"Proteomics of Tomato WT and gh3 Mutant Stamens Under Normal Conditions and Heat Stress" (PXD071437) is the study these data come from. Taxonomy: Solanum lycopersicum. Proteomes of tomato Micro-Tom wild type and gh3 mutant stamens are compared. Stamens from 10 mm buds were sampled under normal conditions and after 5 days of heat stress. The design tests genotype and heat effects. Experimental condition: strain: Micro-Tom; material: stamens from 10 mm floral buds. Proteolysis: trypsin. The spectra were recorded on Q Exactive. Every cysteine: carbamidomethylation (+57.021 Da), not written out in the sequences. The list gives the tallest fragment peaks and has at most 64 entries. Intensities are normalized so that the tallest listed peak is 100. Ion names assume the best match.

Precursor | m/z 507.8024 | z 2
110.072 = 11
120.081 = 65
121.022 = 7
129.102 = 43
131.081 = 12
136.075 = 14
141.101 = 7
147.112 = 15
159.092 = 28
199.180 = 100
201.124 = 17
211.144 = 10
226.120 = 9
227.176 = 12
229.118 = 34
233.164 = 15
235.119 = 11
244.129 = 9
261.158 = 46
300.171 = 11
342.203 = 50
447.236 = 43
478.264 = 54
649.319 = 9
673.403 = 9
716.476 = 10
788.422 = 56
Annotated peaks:
y1 +K: 147.11
y2 +N: 261.16
y3 +W: 447.24
y5 +LL: 673.40
y6 +D: 788.42
b2 +LL: 227.18
b3 +D: 342.20
y1-H2O: 129.10
y2-NH3: 244.13
a2: 199.18
int. LD-CO: 201.12
int. LD: 229.12
int. LW: 300.17
imm. W: 159.09
Possible identities:
- LLDLLWNK (99%)
PTMs: none | Elemental formula: C49H79N11O12 | Matched intensity: 67% | Bonds covered: 5 of 7 | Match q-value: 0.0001